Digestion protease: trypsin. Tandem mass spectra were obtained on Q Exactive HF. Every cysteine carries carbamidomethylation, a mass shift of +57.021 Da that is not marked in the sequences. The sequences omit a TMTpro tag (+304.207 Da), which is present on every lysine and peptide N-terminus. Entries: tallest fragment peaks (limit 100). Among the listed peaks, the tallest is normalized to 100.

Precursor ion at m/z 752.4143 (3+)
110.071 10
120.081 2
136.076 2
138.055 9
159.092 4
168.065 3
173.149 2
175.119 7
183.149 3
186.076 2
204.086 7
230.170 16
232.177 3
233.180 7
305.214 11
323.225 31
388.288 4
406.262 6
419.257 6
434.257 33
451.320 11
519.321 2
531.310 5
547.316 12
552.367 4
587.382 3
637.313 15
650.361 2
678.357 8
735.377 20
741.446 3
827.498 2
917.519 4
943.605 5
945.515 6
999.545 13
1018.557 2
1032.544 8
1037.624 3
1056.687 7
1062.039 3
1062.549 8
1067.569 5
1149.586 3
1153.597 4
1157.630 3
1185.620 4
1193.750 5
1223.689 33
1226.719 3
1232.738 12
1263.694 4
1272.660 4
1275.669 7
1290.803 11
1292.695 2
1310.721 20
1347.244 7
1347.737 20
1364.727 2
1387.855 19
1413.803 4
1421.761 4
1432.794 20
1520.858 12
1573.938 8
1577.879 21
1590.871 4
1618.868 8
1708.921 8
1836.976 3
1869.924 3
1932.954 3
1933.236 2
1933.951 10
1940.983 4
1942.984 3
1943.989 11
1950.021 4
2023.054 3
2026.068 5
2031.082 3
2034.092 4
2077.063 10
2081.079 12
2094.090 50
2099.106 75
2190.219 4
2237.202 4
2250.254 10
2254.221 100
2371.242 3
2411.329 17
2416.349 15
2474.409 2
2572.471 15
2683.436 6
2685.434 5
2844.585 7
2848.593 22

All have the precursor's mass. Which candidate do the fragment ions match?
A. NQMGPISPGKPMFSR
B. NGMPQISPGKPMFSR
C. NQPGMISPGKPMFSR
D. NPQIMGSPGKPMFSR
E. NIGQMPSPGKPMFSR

Answer: A
Matching b and y ions: 14 for A, 9 for B, 11 for C, 9 for D and 9 for E.

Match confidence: confident
Assignments: 120.081 is Imm-F | 175.119 is y1 | 305.214 is cleaved tag | 419.257 is b1 | 519.321 is a2 | 547.316 is b2 | 587.382 is int. PGK | 637.313 is y5 | 650.361 is a3 | 678.357 is b3 | 735.377 is b4 | 917.519 is a6 | 945.515 is b6 | 1032.544 is b7 | 1223.689 is y8 | 1310.721 is y9 | 1520.858 is y11 | 1577.879 is y12 | 1708.921 is y13 | 1836.976 is y14